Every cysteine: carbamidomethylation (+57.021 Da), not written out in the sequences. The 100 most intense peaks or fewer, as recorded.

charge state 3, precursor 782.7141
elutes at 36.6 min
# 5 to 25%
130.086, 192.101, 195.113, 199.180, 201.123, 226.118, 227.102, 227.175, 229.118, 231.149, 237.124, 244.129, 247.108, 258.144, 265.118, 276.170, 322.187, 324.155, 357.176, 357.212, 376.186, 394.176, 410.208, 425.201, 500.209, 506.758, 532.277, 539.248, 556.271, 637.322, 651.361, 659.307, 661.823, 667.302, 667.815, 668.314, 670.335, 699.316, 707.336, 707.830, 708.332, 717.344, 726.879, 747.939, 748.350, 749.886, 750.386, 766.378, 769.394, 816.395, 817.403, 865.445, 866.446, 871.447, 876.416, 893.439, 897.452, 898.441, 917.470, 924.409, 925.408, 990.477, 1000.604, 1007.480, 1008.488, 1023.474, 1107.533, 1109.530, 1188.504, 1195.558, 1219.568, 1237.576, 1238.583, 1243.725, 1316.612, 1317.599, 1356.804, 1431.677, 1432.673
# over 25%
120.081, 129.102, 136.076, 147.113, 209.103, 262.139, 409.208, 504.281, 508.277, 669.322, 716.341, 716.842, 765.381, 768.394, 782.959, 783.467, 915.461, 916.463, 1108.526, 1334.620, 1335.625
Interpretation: YTFKEVFPPETNQQEVFDK (secure)
Bond coverage: 15 of 18
Ions assigned: immonium F (120.081); y1-H2O (129.102); y1-NH3 (130.086); immonium Y (136.076); y1 (147.113); PP internal (195.113); EV-CO internal (201.123); PE internal (227.102); EV internal (229.118); a2 (237.124); y2-H2O (244.129); b2-H2O (247.108); KE internal (258.144); y2 (262.139); b2 (265.118); FK internal (276.170); PPE internal (324.155); QEV internal (357.176); KEV internal (357.212); b6-NH3²⁺ (376.186); b3-H2O (394.176); y3 (409.208); y3 M+1 (410.208); PPET internal (425.201); NQQE internal (500.209); FKEV internal (504.281); b8²⁺ (506.758); y4 (508.277); PPETN internal (539.248); y5 (637.322); y11-NH3²⁺ (659.307); b11-NH3²⁺ (661.823); PPETNQ internal (667.302); y11²⁺ (667.815); y11²⁺ M+1 (668.314); b5 (669.322); b11²⁺ (670.335); y12-H2O²⁺ (707.336); y12-NH3²⁺ (707.830); y12-NH3²⁺ M+1 (708.332); y12²⁺ (716.341); y12²⁺ M+1 (716.842); y12²⁺ M+2 (717.344); y6-NH3 (748.350); b6-H2O (750.386); y6 (765.381); y6 M+1 (766.378); b6 (768.394); b6 M+1 (769.394); y7-NH3 (876.416); y7 (893.439); b7-H2O (897.452); b7-NH3 (898.441); b7 (915.461); b7 M+1 (916.463); b7 M+2 (917.470); y8 (1007.480); y8 M+1 (1008.488); y9 (1108.526); y9 M+1 (1109.530); y10-H2O (1219.568); y10 (1237.576); y10 M+1 (1238.583); y11-H2O (1316.612); y11-NH3 (1317.599); y11 (1334.620); y11 M+1 (1335.625); y12 (1431.677); y12 M+1 (1432.673)

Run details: Peptides were generated by digestion with trypsin. Instrument for these spectra: Orbitrap Fusion.